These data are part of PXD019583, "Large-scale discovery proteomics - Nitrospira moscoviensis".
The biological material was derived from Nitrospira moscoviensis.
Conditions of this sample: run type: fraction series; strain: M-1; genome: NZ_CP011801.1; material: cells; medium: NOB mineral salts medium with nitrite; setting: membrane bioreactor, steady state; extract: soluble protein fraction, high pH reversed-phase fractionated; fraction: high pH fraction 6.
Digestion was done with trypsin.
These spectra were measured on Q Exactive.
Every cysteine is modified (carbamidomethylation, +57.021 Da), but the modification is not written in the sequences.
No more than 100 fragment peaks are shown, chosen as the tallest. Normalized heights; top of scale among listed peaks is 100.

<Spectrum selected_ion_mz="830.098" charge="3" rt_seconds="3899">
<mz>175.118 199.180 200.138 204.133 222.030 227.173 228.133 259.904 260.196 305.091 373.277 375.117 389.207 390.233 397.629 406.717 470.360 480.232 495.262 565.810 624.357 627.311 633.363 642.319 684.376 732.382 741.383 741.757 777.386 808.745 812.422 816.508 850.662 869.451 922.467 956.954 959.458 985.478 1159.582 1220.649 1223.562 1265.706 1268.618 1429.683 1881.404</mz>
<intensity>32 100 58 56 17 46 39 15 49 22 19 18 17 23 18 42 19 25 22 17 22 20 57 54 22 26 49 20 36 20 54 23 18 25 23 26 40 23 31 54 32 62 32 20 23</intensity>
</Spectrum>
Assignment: LRDAADVAM(ox)YTPGSHAGLSVSILK
P(correct): 90%
Competing matches: -
Modified residues: oxidation on M9
Elemental formula: C108H178N30O35S
Theoretical neutral mass: 2487.2792 Da
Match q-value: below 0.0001
Protein: ATP-binding protein (NITMOv2_0506, A0A0K2G8N2)
Species: Nitrospira moscoviensis
Measured neutral mass: 2487.272 Da
Order not fixed by the main ion series: L1-D6, Y10-T11, P12-A16, G17-S21, L23-K24
Peak assignments: 260.196 (y2), 373.277 (y3), 816.508 (y8), 1265.706 (y13), 633.363 (y13(2+)), 642.319 (b6), 741.383 (b7), 812.422 (b8), 406.717 (b8(2+)), 959.458 (b9), 480.232 (b9(2+)), 1223.562 (b11), 624.357 (y13-H2O(2+)), 956.954 (b19-NH3(2+))